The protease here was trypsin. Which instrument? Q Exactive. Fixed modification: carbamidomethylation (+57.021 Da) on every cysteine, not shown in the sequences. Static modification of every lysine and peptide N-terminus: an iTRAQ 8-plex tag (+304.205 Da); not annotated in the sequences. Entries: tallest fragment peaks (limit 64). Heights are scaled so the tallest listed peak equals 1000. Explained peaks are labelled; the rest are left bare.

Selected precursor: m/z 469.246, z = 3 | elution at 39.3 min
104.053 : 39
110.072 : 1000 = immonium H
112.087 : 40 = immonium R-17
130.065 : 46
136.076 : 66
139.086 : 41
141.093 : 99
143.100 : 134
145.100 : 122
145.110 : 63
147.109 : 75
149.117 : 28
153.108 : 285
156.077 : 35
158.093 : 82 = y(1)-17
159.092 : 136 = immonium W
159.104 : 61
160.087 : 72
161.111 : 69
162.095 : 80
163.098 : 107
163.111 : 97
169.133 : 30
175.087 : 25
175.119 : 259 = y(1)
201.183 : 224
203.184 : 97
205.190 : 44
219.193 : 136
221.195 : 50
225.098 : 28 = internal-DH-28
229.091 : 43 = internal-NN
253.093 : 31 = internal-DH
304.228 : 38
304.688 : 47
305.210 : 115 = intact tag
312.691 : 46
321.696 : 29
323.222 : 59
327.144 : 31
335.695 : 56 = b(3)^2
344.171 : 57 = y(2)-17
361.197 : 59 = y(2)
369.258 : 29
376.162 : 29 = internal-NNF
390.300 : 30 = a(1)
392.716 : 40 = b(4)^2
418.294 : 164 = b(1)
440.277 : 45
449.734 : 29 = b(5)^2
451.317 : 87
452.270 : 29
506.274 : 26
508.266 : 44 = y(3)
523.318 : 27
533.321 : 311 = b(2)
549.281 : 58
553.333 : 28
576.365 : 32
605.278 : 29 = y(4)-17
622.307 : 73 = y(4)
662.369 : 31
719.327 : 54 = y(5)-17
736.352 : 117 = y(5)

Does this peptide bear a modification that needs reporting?
The answer is no.

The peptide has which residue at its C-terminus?
It is arginine (R).

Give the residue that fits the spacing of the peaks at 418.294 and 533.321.
Measured gap 115.027 versus residue mass 115.027: a match to aspartate (D).

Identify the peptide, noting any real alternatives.
1. LDHNNFWR - 99%

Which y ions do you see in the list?
y1, y2, y3, y4 and y5.

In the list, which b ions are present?
b1, b2, b3, b4 and b5.